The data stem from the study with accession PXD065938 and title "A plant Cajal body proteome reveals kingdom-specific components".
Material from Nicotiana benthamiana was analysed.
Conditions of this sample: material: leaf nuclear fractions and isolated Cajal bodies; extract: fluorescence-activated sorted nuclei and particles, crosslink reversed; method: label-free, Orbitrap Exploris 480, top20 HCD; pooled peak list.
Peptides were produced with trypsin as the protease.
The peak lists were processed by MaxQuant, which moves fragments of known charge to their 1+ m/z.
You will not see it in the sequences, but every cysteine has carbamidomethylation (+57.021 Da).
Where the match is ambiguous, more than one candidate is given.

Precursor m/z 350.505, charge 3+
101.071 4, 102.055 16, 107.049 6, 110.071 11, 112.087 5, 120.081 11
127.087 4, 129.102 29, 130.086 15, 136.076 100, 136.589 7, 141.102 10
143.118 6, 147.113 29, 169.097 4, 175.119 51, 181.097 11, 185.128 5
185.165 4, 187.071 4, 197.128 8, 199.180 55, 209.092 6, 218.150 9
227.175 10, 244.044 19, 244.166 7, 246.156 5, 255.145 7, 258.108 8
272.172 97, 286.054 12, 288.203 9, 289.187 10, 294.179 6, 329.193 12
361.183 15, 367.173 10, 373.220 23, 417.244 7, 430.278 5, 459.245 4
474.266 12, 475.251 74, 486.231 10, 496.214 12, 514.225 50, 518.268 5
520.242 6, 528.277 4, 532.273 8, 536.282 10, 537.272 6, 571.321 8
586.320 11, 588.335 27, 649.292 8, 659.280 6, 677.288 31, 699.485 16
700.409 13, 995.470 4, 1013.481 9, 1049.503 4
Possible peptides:
#1 (+42.01)-ERGEYTPR (moderate)
Neutral mass: 1048.493 Da
Ion assignments:
175.119: y1
272.172: y2
136.589: y2²⁺
373.220: y3
536.282: y4
514.225: b4
677.288: b5
255.145: y2-NH3
518.268: y4-H2O
367.173: b3-H2O
496.214: b4-H2O
659.280: b5-H2O
486.231: a4
649.292: a5
1049.503: p
187.071: internal GE
102.055: Imm-E
112.087: Imm-R-NH3
136.076: Imm-Y